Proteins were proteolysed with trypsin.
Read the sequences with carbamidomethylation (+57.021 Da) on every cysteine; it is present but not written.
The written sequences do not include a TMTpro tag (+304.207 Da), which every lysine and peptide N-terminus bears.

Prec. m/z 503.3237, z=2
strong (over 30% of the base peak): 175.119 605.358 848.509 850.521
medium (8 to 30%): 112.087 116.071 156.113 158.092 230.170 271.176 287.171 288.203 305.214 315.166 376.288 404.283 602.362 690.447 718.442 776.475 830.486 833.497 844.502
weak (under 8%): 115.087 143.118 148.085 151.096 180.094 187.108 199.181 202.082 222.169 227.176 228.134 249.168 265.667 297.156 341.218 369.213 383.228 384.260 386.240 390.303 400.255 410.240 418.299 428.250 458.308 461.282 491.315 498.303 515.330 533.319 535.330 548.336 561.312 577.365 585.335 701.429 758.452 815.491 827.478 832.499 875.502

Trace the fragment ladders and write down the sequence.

At charge 2+, a precursor m/z of 503.3237 gives a neutral mass of 1004.633 Da.

y-ion series, C-terminus onward, starting at 19.018 (water plus a proton):
y1 175.119: +156.101 = R
y2 288.203: +113.084 = L/I
y4 458.308: +170.105 = possibly A + V, or G + L/I
y5 515.330: +57.022 = G
y6 602.362: +87.032 = S
From the final y ion to the full peptide (MH+): 403.28 = V with the terminal +304.21

Reading from the N-terminal end, the b series starts at a proton (1.007):
b1 404.283: +403.276 = V with the terminal +304.21
b2 491.315: +87.032 = S
b3 548.336: +57.021 = G
b4 605.358: +57.022 = G
b5 718.442: +113.084 = L/I
Remainder from the last b ion to MH+ minus water: 269.19 = possibly L/I + R

Match = VSGGILR, mass (calc.) = 1004.630 Da. Note that the steps do not separate L from I.

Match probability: 0.99
Interpreted peaks: 175.119 y1, 288.203 y2, 458.308 y4, 515.330 y5, 602.362 y6, 404.283 b1, 491.315 b2, 548.336 b3, 605.358 b4, 718.442 b5, 158.092 y1-NH3, 271.176 y2-NH3, 384.260 y3-NH3, 498.303 y5-NH3, 585.335 y6-NH3, 376.288 a1, 577.365 a4, 690.447 a5, 199.181 int(IL-CO), 202.082 int(SGG), 227.176 int(IL), 228.134 int(GGI), 315.166 int(SGGI), 341.218 int(GGIL), 112.087 immonium R-NH3, 305.214 cleaved tag